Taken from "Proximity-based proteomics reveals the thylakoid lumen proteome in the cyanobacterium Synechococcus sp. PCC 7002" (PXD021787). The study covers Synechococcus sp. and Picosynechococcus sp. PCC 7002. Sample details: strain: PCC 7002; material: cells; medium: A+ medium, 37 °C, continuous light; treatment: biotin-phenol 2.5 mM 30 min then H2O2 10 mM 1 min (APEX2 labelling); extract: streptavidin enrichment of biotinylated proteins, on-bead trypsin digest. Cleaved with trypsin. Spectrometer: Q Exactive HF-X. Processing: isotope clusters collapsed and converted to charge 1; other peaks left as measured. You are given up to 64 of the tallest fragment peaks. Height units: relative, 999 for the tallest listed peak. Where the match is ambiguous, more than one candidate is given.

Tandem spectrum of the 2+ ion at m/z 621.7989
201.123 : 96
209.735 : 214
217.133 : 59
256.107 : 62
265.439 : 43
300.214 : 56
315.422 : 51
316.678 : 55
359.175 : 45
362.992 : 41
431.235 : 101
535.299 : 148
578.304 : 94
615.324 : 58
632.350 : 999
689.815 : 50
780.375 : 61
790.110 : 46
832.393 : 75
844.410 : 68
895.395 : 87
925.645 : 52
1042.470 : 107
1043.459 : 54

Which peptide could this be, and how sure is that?
SLFDW(ox)FAANR
Est. probability: 90%

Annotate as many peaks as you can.
431.24: y(4) | 578.30: y(5) | 780.38: y(6) | 895.40: y(7) | 1042.47: y(8) | 201.12: b(2)

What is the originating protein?
Acetyl-coenzyme A carboxylase carboxyl transferase subunit beta (accD, B1XKV6, Picosynechococcus sp.), residues 2 to 11.